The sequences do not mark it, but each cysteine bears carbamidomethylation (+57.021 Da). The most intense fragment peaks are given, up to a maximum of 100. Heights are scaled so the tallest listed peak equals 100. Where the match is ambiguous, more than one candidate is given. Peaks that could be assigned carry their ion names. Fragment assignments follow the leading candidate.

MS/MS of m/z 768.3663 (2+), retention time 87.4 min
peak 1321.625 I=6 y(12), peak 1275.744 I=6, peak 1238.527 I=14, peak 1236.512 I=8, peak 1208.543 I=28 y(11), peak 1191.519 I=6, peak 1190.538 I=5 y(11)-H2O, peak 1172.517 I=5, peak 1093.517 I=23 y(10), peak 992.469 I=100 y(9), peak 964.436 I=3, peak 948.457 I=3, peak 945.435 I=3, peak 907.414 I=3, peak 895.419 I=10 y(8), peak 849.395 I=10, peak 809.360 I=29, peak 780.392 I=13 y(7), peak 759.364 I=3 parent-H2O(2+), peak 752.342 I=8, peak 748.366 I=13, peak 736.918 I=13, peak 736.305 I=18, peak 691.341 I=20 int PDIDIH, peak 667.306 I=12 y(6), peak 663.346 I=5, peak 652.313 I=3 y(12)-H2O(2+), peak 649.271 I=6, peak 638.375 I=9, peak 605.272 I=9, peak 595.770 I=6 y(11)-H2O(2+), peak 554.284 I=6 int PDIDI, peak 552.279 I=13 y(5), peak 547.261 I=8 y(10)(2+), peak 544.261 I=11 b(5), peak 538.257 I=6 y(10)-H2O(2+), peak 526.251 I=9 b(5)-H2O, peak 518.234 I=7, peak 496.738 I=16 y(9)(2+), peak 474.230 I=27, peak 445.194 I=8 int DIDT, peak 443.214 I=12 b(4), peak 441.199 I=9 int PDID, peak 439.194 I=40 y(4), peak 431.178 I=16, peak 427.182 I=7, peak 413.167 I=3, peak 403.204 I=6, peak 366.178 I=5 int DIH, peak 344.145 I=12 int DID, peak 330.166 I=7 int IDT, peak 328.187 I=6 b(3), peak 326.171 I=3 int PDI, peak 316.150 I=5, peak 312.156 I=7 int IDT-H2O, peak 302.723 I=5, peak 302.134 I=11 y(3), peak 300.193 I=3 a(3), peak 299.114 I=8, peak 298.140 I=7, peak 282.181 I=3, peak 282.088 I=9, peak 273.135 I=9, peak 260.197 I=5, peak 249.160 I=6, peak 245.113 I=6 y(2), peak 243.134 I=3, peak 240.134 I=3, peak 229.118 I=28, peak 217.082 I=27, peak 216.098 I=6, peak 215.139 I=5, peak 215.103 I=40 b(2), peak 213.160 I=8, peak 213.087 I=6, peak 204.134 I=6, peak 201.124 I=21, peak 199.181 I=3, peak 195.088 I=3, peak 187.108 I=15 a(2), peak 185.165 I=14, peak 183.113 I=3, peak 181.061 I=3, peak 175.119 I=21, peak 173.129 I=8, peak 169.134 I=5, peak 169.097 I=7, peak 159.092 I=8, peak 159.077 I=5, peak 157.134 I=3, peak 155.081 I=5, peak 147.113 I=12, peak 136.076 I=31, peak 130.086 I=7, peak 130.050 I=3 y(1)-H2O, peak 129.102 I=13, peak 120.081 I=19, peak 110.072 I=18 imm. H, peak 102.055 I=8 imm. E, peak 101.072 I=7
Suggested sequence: VDIDTPDIDIHGPE
ID confidence: 0.99
Lower-ranked matches: none found
Chemical formula: C66H102N16O26 | Calculated monoisotopic mass: 1534.7151 Da | Share of listed intensity explained: 47% | Backbone bonds with an ion: 11 of 13 | Source protein: Neuroblast differentiation-associated protein AHNAK (AHNAK, Q09666) | Protein positions: 4096-4109 | Species: Homo sapiens | Order not fixed by the main ion series: V1-D2, P13-E14

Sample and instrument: Organism(s): Homo sapiens. The sample: material: saliva; clinical group: healthy; fraction: 4. MS/MS fragmentation: HCD.